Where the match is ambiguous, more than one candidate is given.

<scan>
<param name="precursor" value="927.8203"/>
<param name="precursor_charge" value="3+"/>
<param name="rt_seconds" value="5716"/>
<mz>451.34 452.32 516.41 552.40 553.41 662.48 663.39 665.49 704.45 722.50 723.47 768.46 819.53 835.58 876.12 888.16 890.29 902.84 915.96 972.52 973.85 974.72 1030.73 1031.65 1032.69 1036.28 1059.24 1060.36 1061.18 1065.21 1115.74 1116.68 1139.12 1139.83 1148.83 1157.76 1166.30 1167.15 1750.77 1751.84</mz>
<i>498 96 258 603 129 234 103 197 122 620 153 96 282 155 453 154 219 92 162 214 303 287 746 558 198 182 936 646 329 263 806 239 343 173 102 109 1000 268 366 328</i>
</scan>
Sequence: (tmtpro)-WNYGFSC(cam)SSDELPVLGLTK(tmtpro) (prob. 99%)
Calculated monoisotopic mass: 2780.4340 Da; Mass error: +1.8 ppm; Intensity explained: 70%; Bond coverage: 9 of 18; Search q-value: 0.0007; Precursor neutral mass: 2780.439 Da
What each peak is: 1166.30 [b18 2+] | 1059.24 [b16 2+] | 1115.74 [b17 2+] | 1030.73 [b15 2+] | 722.50 [y4] | 552.40 [y2] | 1031.65 [y7] | 451.34 [y1] | 876.12 [b12 2+] | 1750.77 [b12] | 1751.84 [b12 isotope] | 973.85 [b14 2+] | 819.53 [b11 2+] | 516.41 [y7 2+] | 972.52 [b5] | 1032.69 [y7 isotope] | 665.49 [y3] | 835.58 [y5] | 723.47 [y4 isotope] | 553.41 [y2 isotope] | 704.45 [y4-H2O] | 768.46 [b3] | 452.32 [y1 isotope]

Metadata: The biological source of the sample is Homo sapiens. Recorded for this sample: material: retina (macular punch inferior to fovea); mixed in multiplex: post-mortem interval 12 h and 18 h, 7 donors; fraction: high pH fraction 32% acetonitrile. Peptides were generated by digestion with trypsin. Precursors were fragmented using CID; instrument: Orbitrap Eclipse. The fragment scans are low resolution (about ±0.5 m/z).